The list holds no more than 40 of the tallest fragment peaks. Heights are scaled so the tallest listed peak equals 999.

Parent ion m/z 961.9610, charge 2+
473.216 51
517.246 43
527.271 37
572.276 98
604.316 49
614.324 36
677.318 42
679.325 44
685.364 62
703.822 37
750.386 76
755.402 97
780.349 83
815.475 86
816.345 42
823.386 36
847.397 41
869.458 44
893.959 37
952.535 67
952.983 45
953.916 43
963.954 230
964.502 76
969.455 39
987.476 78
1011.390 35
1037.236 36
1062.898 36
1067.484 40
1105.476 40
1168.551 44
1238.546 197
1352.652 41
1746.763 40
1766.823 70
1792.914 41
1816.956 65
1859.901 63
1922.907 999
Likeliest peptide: GVAALC[Carbamidomethyl]IGGGMGVAM[Oxidation]C[Carbamidomethyl]VQR (probable)
Formula: C77H135N25O24S4
Theoretical neutral mass: 1921.8995 Da
Precursor mass error: +4.1 ppm
Matched intensity: 47%
Precursor neutral mass: 1921.907 Da
Order not fixed by the main ion series: G1-V2, A3-I7, G12-V13, A14-R19
Peak labels: b_7 (685.364), y_6 (780.349), b_11-H2O (969.455), b_11 (987.476), y_9 (1067.484), y_12 (1238.546), y_17 (1766.823), parent (1922.907)

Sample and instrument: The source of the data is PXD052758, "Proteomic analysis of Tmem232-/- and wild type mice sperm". Sample source (organism): Mus musculus. The sample: material: sperm from caudal epididymis; time: 8 weeks old; multiplexed genotypes: Tmem232 knockout and wild type. Peptides were produced with trypsin as the protease. Which instrument? timsTOF Pro. These are deconvoluted peaks, so an ion of higher charge, the precursor included, can appear at its 1+ m/z.